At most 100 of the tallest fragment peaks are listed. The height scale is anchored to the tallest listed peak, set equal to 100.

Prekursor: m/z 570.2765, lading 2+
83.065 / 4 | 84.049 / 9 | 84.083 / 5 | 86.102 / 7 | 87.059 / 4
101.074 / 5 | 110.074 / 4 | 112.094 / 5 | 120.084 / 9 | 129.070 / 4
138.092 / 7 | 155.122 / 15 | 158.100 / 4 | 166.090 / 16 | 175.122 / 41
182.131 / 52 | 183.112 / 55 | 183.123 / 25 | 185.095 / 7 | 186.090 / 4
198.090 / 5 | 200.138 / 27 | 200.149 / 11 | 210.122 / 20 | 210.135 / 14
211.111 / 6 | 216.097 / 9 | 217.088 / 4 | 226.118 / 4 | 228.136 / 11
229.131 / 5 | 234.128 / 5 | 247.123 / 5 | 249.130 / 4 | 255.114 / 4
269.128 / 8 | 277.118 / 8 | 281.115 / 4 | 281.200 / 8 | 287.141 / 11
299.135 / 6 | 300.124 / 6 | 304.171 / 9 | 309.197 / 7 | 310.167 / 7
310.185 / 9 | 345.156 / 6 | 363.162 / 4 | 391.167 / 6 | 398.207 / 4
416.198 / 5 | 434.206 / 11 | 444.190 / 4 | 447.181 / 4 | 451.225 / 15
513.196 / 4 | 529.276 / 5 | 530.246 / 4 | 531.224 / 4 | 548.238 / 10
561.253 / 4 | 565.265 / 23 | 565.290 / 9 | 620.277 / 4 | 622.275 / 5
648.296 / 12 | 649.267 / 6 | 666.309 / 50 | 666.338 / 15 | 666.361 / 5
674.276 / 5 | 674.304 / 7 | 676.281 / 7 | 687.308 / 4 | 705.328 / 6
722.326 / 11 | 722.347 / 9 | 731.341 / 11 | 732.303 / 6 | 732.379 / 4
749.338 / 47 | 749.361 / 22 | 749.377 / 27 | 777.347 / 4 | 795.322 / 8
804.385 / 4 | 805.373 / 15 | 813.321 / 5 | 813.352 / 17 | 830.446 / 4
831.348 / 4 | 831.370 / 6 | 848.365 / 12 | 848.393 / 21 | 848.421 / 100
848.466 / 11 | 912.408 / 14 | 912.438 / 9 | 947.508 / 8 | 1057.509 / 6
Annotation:
y1	175.122
a2	200.138
b2-H2O	210.122
b2-NH3	211.111
b2	228.136
y2-NH3	287.141
b3-H2O	309.197
internal TNF-H2O	345.156
internal TNF	363.162
y3-NH3	434.206
y3	451.225
y4-NH3	548.238
y4	565.265
y5	666.309
y6	813.352
y7-CH4SO	848.421
y7	912.438
Ranking:
  QVVM[Oxidation]TNFER	99%
Cleavages seen: 6 of 8; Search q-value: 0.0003; Measured neutral mass: 1138.538 Da; Order not shown by the fragments: Q1-V2, F7-E8

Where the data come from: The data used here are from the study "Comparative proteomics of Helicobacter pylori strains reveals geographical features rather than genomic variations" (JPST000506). Sample conditions: organism: Helicobacter pylori. The protease used was trypsin.